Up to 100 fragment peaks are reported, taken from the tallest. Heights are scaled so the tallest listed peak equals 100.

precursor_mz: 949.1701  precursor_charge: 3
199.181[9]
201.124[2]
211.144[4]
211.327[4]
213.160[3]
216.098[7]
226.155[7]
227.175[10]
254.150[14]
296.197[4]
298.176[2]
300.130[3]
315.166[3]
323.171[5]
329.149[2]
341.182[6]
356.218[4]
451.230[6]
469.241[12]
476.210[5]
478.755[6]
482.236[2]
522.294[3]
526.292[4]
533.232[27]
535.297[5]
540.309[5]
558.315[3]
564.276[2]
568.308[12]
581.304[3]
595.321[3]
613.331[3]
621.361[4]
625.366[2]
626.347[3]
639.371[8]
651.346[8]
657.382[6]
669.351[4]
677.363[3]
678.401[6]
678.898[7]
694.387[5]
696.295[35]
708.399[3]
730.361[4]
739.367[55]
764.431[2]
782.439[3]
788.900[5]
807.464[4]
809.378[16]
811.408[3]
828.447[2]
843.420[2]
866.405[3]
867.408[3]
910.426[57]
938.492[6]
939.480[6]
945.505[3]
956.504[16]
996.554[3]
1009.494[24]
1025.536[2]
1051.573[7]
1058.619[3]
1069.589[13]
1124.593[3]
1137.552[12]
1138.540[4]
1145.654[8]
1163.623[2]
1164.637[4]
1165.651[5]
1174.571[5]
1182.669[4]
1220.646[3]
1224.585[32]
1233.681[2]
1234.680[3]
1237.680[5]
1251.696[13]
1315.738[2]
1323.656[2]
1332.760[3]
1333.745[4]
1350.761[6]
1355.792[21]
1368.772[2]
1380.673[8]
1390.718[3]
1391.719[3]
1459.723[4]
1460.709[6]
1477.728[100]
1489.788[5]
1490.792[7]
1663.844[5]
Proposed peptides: {"LLETTVGNQLLSVPGVSQVTLYGGDER": "secure, 99%"}
Modifications: none
Precursor error: +0.6 ppm
Residues the ladder does not order: G7-N8, G24-R27
Explained peaks:
1477.728,y14
910.426,y8
739.367,y14^2+
696.295,y6
1224.585,y11
533.232,y5
1009.494,y9
809.378,y7
956.504,b9
254.150,internal-VPG
1069.589,b10
1251.696,b12-H2O
1137.552,y10
469.241,internal-PGVSQ
568.308,internal-PGVSQV
227.175,b2
199.181,a2
1380.673,y13
639.371,b6-H2O
1051.573,b10-H2O
216.098,internal-SQ
657.382,b6
1460.709,y14-NH3
1350.761,b13-H2O
341.182,internal-SVPG
939.480,b9-NH3
938.492,b9-H2O
476.210,y4
1165.651,b11-NH3
788.900,y15^2+
356.218,b3
1459.723,y14-H2O
730.361,y14-H2O^2+
1182.669,b11
315.166,internal-VSQ
558.315,b5
300.130,internal-GNQ
945.505,y18^2+
1323.656,y12
201.124,internal-TV
828.447,b8
1368.772,b13

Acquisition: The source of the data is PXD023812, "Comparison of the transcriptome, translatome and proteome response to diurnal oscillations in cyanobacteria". Derived from Synechocystis sp. PCC 6803 substr. GT-I. Peptides were produced with trypsin as the protease. The instrument in this experiment was Q Exactive HF; ions were fragmented by HCD.